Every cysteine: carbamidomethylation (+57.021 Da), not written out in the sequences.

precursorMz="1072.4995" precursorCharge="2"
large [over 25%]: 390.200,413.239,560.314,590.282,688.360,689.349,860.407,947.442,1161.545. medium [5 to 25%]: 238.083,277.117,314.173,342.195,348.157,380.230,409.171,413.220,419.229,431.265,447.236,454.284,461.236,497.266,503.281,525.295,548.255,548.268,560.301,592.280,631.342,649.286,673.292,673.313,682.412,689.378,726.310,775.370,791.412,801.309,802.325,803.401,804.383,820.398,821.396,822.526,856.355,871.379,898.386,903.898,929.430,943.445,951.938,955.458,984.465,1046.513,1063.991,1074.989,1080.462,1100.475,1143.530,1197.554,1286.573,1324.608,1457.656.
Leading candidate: LEVAFEMYDVSGDGQIDQK [highly likely, 95%] / LELAFDMYDVSGDGQIDQK [less likely, 5%]
Different peptides fit this precursor.
Modifications: none; Formula: C93H142N22O34S; Theoretical neutral mass: 2142.9780 Da; Share of listed intensity explained: 60%; Backbone bonds with an ion: 13 of 18; Neutral mass: 2142.984 Da; Order taken from the database: L1-A4, D17-K19
Matched peaks (top candidate):
internal FE	277.117
internal AFE	348.157
y3	390.200
b4	413.239
y4	503.281
b5	560.314
y5	631.342
y6	688.360
b6	689.349
y7	803.401
b7	820.398
b7 13C	821.396
y8	860.407
y9-H2O	929.430
y9	947.442
y10	1046.513
parent-NH3^2	1063.991
b9-H2O	1080.462
y11-H2O	1143.530
y11	1161.545
b10	1197.554
y12	1324.608

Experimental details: Species sampled: Adineta vaga. The sample: material: whole animal soluble protein extract. Peptides were generated by digestion with trypsin. Instrument = timsTOF Pro.